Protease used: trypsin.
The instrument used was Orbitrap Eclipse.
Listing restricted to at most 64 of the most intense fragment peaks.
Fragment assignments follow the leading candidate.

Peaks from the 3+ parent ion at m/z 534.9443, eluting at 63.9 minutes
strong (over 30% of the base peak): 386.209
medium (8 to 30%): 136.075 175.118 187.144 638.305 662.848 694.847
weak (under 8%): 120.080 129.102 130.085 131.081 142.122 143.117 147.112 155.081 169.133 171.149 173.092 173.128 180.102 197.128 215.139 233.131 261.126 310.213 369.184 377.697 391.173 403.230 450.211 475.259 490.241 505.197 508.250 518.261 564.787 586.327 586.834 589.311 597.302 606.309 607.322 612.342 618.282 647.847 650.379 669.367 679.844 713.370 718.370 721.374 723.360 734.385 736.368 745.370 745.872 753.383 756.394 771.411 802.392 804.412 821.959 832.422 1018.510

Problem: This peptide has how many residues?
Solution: Length: 13 residues.

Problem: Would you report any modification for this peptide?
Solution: Yes. On the peptide: oxidation on M4.

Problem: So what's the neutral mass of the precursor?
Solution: The expression (m/z − 1.00728) × 3 evaluates to 1601.811 Da.

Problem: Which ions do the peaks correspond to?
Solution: {"175.118": "y1 +R", "403.230": "y3 +VE", "518.261": "y4 +D", "771.411": "y6 +PR", "386.209": "y6++", "508.250": "y8++ +ED", "564.787": "y9++ +I", "638.305": "y10++ +M[Oxidation]", "694.847": "y11++ +I", "745.370": "y12++ +T", "215.139": "b2 +LT", "475.259": "b4 +IM[Oxidation]", "832.422": "b7 +IED", "377.697": "y6-NH3++", "606.309": "y10-CH4SO++", "662.848": "y11-CH4SO++", "713.370": "y12-CH4SO++", "736.368": "y12-H2O++", "197.128": "b2-H2O", "310.213": "b3-H2O", "187.144": "a2", "233.131": "int IM[Oxidation]-CO", "261.126": "int IM[Oxidation]", "505.197": "int M[Oxidation]IED", "597.302": "int PRDVE", "745.872": "y12++ 13C"}

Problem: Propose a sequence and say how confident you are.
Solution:
1. LTIM[Oxidation]IEDPRDVER (99%)

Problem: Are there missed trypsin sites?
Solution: n = 1; after R9.

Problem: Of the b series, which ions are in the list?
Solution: b2, b4 and b7.

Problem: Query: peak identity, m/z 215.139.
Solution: Peak m/z 215.139 -> b2: the first 2 residues (LT), charge 1+.